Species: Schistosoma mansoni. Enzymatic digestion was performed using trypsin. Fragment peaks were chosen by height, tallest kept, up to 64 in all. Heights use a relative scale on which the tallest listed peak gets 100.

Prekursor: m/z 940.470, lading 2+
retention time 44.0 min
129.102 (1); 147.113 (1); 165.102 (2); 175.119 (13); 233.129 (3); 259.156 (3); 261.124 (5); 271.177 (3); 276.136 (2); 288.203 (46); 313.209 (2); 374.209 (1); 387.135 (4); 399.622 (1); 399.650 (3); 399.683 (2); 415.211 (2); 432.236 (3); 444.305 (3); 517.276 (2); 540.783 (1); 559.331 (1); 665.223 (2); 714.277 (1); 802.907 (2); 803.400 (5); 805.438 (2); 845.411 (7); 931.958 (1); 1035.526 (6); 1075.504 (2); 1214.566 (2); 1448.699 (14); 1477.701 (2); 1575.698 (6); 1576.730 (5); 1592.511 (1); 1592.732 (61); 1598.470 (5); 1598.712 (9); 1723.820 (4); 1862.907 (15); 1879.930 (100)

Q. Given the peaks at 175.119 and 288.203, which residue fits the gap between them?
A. The spacing of 113.084 matches leucine or isoleucine (L/I), whose residue mass is 113.084.

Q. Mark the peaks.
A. y1 +R = 175.119, y2 +L = 288.203, y4 +ND = 517.276, y7 +AQE = 845.411, y9 +TE = 1075.504, y12 +PYL = 1448.699, y14 +FQ = 1723.820, b3 +RFQ = 432.236, b6 +PYL = 805.438, b8 +TE = 1035.526, b12 = 1477.701, b13 +D = 1592.732, y2-17 = 271.177, b3-17 = 415.211, b13-17 = 1575.698, prec-17(2+) = 931.958, prec = 1879.930, internal PY-28 = 233.129, internal PY = 261.124, internal FQ = 276.136, internal PYL = 374.209

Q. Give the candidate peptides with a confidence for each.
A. RFQPYLTEAQENDLR 99%

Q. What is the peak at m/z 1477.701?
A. What appears at m/z 1477.701 is b12, namely the first 12 residues (RFQPYLTEAQEN), charge 1+.

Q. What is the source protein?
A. Fructose-bisphosphate aldolase (P53442), residues 3 to 17.

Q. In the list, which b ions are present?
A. b3, b6, b8, b12 and b13.

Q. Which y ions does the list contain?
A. y1, y2, y4, y7, y9, y12 and y14.